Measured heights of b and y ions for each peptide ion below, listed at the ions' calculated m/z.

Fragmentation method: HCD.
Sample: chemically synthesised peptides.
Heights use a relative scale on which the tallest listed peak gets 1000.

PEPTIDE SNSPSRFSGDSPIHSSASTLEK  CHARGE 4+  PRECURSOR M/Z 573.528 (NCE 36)
147.113   566 y1
202.082   1000 b2
276.155   241 y2
289.114   159 b3
389.239   117 y3
480.243   511 y9^2+
490.287   53 y4
577.319   126 y5
585.312   101 y11^2+
628.828   199 y12^2+
635.982   104 y18^3+
648.356   108 y6
668.332   216 y19^3+
686.341   45 y13^2+
697.343   139 y20^3+
714.852   103 y14^2+
735.388   251 y7
758.368   131 y15^2+
822.420   821 y8
959.479   390 y9
1045.511   106 y20^2+
1072.563   76 y10

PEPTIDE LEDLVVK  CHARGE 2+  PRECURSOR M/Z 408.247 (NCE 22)
147.113   139 y1
243.134   519 b2
246.181   102 y2
345.250   48 y3
358.161   47 b3
458.334   68 y4
471.245   28 b4
570.313   28 b5
573.361   1000 y5
702.403   795 y6

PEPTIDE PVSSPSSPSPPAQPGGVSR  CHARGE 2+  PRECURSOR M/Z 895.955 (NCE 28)
175.119   63 y1
197.128   182 b2
262.151   67 y2
284.160   190 b3
371.193   261 b4
468.245   75 b5
483.262   124 y10^2+
555.277   59 b6
572.315   736 y6
575.304   109 y12^2+
618.820   59 y13^2+
642.309   202 b7
700.374   102 y7
710.863   440 y15^2+
739.362   36 b8
754.379   177 y16^2+
797.895   159 y17^2+
826.394   226 b9
868.464   95 y9
923.447   29 b10
965.516   624 y10
1052.548   93 y11
1091.537   50 b12
1149.601   1000 y12
1219.595   198 b13
1236.633   125 y13
1323.665   109 y14
1420.718   605 y15
1507.750   84 y16
1594.782   138 y17

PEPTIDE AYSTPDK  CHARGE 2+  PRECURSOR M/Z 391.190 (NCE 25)
147.113   360 y1
235.108   271 b2
355.671   55 y6^2+
359.193   543 y3
460.240   92 y4
520.240   20 b5
547.272   1000 y5
710.336   162 y6

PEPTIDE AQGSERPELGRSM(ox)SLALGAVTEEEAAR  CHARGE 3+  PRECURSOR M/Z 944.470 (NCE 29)
175.119   1000 y1
200.103   193 b2
317.193   458 y3
446.236   380 y4
575.278   428 y5
591.305   253 b11^2+
629.300   334 b6
805.369   362 y7
855.396   492 b8
900.457   376 b17^2+
904.437   377 y8
932.465   560 y18^2+
964.486   203 b19^2+
989.007   310 y19^2+
1014.021   440 b20^2+
1032.496   735 y10
1102.055   483 y21^2+
1145.580   356 y11
1193.587   206 b23^2+
1216.617   380 y12
1329.701   351 y13
1416.733   252 y14

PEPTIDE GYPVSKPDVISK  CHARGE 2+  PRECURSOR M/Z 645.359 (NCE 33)
147.113   118 y1
221.092   51 b2
234.145   203 y2
318.145   89 b3
347.229   43 y3
417.213   15 b4
437.256   25 y8^2+
446.297   60 y4
486.790   38 y9^2+
504.245   16 b5
535.316   1000 y10^2+
616.848   15 y11^2+
658.377   248 y6
786.472   47 y7
873.504   271 y8
943.488   26 b9
972.572   66 y9
1069.625   114 y10

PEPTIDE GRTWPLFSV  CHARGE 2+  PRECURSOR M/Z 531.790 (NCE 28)
118.086   165 y1
205.118   868 y2
214.130   12 b2
299.658   196 b5^2+
315.178   19 b3
352.187   127 y3
356.200   95 b6^2+
429.735   146 b7^2+
465.271   5 y4
473.251   157 b8^2+
501.257   223 b4
562.324   93 y5
598.310   27 b5
711.394   999 b6
748.403   5 y6
849.451   8 y7
858.462   1000 b7
945.494   234 b8

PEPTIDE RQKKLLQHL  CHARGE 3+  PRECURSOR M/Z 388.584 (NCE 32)
132.102   219 y1
269.161   1000 y2
271.182   317 b4^2+
285.167   301 b2
327.724   271 b5^2+
384.266   69 b6^2+
397.219   140 y3
413.262   529 b3
440.292   63 y7^2+
448.295   128 b7^2+
510.303   249 y4
516.825   260 b8^2+
541.357   324 b4
623.388   215 y5
654.441   100 b5
751.482   48 y6
767.525   68 b6
895.584   91 b7

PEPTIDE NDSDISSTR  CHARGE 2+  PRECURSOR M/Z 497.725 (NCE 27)
175.119   53 y1
230.077   540 b2
276.167   44 y2
282.161   12 y5^2+
317.109   86 b3
363.199   199 y3
383.190   8 y7^2+
432.136   191 b4
450.231   1000 y4
545.220   24 b5
563.315   501 y5
632.252   7 b6
678.342   442 y6
765.374   904 y7
880.401   108 y8